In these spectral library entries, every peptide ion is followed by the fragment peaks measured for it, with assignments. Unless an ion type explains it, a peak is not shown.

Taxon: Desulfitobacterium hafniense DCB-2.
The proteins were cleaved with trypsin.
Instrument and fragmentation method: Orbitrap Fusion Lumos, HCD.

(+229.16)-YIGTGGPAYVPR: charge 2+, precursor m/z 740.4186
136.077|32 <imm(Y)>
158.094|7 <y1-NH3>
169.099|8 <int(PA)>
175.121|19 <y1>
226.121|7 <int(GPA)>
230.172|100 <intact tag>
255.148|34 <y2-NH3>
272.174|32 <y2>
332.164|13 <int(PAY)>
365.242|33 <a1>
371.244|6 <y3>
393.237|45 <b1>
506.323|11 <b2>
563.345|10 <b3>
664.394|6 <b4>
702.400|6 <y6>
721.416|8 <b5>
778.437|69 <b6>
816.441|6 <y8>
918.533|23 <a8>
946.528|31 <b8>
974.514|27 <y10>
1081.597|9 <a9>
1087.598|22 <y11>
1109.592|10 <b9>
ID confidence: 99%

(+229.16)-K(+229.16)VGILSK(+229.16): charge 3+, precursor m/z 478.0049
230.173|100 <intact tag>
294.221|23 <b1^2>
343.756|9 <b2^2>
358.269|8 <y1-H2O>
372.267|47 <b3^2>
376.280|26 <y1>
428.810|25 <b4^2>
463.314|50 <y2>
485.353|16 <b5^2>
576.399|47 <y3>
587.435|11 <b1>
689.484|8 <y4>
743.527|16 <b3>
746.506|40 <y5>
828.617|13 <a4>
845.575|29 <y6>
856.613|13 <b4>
ID confidence: 99%

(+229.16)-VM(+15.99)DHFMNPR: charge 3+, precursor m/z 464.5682
110.072|100 <imm(H)>
120.082|30 <imm(F)>
158.094|8 <y1-NH3>
175.121|24 <y1>
230.172|30 <intact tag>
255.148|31 <y2-NH3>
272.174|21 <y2>
301.247|33 <a1>
329.242|15 <b1>
369.192|13 <y3-NH3>
386.219|12 <y3>
412.280|10 <b2-CH4SO>
517.260|59 <y4>
527.308|78 <b3-CH4SO>
591.305|11 <b3>
664.330|55 <y5>
664.372|8 <b4-CH4SO>
ID confidence: 99%